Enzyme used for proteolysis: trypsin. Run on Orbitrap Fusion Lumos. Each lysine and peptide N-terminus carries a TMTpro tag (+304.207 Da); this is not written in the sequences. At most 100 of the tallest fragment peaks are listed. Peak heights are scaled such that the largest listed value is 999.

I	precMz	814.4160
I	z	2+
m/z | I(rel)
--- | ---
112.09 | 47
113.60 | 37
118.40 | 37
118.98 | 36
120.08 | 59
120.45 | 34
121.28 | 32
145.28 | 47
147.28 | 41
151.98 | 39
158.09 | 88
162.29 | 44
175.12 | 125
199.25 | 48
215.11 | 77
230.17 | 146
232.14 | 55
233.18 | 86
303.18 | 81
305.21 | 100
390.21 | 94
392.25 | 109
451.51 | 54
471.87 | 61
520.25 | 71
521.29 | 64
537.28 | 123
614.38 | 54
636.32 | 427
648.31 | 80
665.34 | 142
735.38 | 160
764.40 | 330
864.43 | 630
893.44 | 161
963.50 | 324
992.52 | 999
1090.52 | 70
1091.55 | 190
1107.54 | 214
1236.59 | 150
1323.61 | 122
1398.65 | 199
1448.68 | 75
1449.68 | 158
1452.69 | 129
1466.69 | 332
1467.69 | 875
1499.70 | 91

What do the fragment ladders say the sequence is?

The precursor at m/z 814.4160, charge 2+, has a neutral mass of 1626.817 Da.

y series, C-terminal residue first, counted from water plus a proton (19.018):
y1 175.12: +156.10 = R
y2 232.14: +57.02 = G
y3 303.18: +71.04 = A
y4 390.21: +87.03 = S
y5 537.28: +147.07 = F
y6 665.34: +128.06 = Q
y7 764.40: +99.06 = V
y8 893.44: +129.04 = E
y9 992.52: +99.08 = V
y10 1107.54: +115.02 = D
y11 1236.59: +129.05 = E
From the final y ion to the full peptide (MH+): 391.23 = S with the terminal +304.21

Stepping through the b ions from the N-terminus, beginning from a proton (1.007):
b1 392.25: +391.24 = S with the terminal +304.21
b2 521.29: +129.04 = E
b3 636.32: +115.03 = D
b4 735.38: +99.06 = V
b5 864.43: +129.05 = E
b6 963.50: +99.07 = V
b7 1091.55: +128.05 = Q

It matches SEDVEVQFSAGR, which is 1626.817 Da by calculation.

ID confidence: near certain, 99%
Annotation: 112.09 [R-NH3 immonium]; 120.08 [F immonium]; 158.09 [y(1)-NH3]; 175.12 [y(1)]; 215.11 [y(2)-NH3]; 232.14 [y(2)]; 303.18 [y(3)]; 305.21 [cleaved tag]; 390.21 [y(4)]; 392.25 [b(1)]; 520.25 [y(5)-NH3]; 521.29 [b(2)]; 537.28 [y(5)]; 636.32 [b(3)]; 648.31 [y(6)-NH3]; 665.34 [y(6)]; 735.38 [b(4)]; 764.40 [y(7)]; 864.43 [b(5)]; 893.44 [y(8)]; 963.50 [b(6)]; 992.52 [y(9)]; 1090.52 [y(10)-NH3]; 1091.55 [b(7)]; 1107.54 [y(10)]; 1236.59 [y(11)]